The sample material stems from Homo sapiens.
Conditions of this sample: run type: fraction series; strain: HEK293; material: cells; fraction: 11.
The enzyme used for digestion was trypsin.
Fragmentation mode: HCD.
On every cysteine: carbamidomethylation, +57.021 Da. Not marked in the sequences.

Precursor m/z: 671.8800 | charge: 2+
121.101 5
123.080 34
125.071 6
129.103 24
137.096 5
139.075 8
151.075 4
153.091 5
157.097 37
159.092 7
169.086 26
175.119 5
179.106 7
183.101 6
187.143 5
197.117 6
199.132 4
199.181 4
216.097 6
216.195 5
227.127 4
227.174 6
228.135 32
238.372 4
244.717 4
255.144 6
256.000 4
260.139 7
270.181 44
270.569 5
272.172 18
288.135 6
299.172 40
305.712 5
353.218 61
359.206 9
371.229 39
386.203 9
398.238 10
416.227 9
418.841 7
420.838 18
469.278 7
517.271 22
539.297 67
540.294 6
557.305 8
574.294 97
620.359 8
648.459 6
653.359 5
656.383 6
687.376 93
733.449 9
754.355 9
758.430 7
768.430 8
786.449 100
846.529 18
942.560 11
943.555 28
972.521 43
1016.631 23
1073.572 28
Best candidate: (+43.01)-LLTWVIGTGSPR (99%)
Precursor error: +3.7 ppm; Explained intensity: 64%; Bond coverage: 11 of 11; Organism: Homo sapiens; Neutral mass: 1341.745 Da; Order taken from the database: none
Fragment ions: 786.45 y8, 574.29 y6, 687.38 y7, 539.30 b4-H2O, 353.22 b3-H2O, 270.18 b2, 972.52 y9, 371.23 b3, 157.10 b1, 1073.57 y10, 129.10 a1, 517.27 y5, 272.17 y2, 416.23 y4, 359.21 y3, 557.31 b4, 768.43 y8-H2O, 159.09 Imm-W, 260.14 internal TW-CO, 255.14 y2-NH3, 216.10 internal GTG, 288.14 internal TW, 656.38 b5, 175.12 y1